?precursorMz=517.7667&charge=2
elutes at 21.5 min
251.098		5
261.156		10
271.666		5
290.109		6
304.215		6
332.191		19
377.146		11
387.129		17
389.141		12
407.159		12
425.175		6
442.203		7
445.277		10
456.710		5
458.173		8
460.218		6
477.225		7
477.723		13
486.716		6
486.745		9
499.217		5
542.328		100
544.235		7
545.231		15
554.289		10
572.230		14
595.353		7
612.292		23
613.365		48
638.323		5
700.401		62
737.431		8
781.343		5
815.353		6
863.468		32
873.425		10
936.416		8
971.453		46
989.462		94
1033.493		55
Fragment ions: 261.156 = y3 +GGK, 332.191 = y4 +A, 445.277 = y5 +L, 542.328 = y6 +P, 271.666 = y6 2+, 613.365 = y7 +A, 700.401 = y8 +S, 863.468 = y9 +Y
Leading candidate: GNYSAPLAGGK
Confidence: 99%
Not ruled out: nothing close
Elemental formula: C45H71N13O15; Theoretical neutral mass: 1033.5193 Da; Error: -0.4 ppm; Explained intensity: 39%; Cleavages seen: 7 of 10; Protein match: TonB-dependent receptor protein (CCNA_00224, A0A0H3C698); Position in protein: 223-233; Protein's organism: Caulobacter vibrioides; Residues whose order the peaks leave open: G1-N2, G9-K11

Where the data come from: The analysed material came from Caulobacter vibrioides NA1000. The sample: strain: NA1000; material: whole cells. Proteins were subjected to digestion with trypsin. Acquisition instrument: timsTOF Pro.